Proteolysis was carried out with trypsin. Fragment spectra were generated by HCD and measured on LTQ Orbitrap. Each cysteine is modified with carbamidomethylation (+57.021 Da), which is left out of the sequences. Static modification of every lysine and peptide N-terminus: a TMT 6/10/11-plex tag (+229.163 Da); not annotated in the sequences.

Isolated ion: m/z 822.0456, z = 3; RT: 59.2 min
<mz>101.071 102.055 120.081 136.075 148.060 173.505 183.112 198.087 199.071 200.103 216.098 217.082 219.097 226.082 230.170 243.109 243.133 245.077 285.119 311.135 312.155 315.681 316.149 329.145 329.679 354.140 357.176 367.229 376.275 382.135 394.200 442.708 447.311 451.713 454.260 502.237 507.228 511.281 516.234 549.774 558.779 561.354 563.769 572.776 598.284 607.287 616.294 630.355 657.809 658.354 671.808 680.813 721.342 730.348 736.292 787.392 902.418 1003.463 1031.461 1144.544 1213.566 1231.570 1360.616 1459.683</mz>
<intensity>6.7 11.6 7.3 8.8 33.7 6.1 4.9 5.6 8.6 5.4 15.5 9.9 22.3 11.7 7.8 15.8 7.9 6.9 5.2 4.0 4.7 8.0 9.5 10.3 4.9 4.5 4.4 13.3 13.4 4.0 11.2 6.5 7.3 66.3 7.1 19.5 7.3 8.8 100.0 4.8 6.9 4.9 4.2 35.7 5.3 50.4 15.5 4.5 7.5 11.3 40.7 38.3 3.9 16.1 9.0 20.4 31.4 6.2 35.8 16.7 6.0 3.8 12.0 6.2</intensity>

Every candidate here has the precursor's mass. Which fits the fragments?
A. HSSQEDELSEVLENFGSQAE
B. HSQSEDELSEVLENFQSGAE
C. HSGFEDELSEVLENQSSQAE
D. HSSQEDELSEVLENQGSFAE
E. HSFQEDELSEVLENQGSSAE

Best fit: C
Matched b and y ions by option: 4 for A, 4 for B, 21 for C, 4 for D and 4 for E.

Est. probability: 99%
Fragment matches:
* 516.234 = b7 2+
* 451.713 = b6 2+
* 607.287 = b9-H2O 2+
* 671.808 = b10-H2O 2+
* 680.813 = b10 2+
* 1031.461 = b7
* 572.776 = b8 2+
* 148.060 = y1
* 902.418 = b6
* 219.097 = y2
* 787.392 = b5
* 1144.544 = b8
* 730.348 = b11 2+
* 243.109 = int. NQ
* 216.098 = int. QS
* 616.294 = b9 2+
* 367.229 = b1
* 1360.616 = b10
* 102.055 = E immonium
* 658.354 = b4
* 394.200 = b5 2+
* 329.145 = y3-H2O
* 217.082 = int. SE
* 316.149 = int. SEV
* 511.281 = b3
* 199.071 = int. SE-H2O
* 243.133 = int. EL
* 230.170 = tag ion
* 120.081 = F immonium
* 507.228 = b7-H2O 2+
* 454.260 = b2
* 245.077 = int. ED
* 101.071 = Q immonium
* 442.708 = b6-H2O 2+
* 1459.683 = b11
* 1003.463 = a7
* 1213.566 = b9-H2O
* 198.087 = int. QS-H2O
* 200.103 = int. QA
* 329.679 = b4 2+
* 630.355 = a4
* 357.176 = int. LEN
* 563.769 = b8-H2O 2+
* 721.342 = b11-H2O 2+
* 1231.570 = b9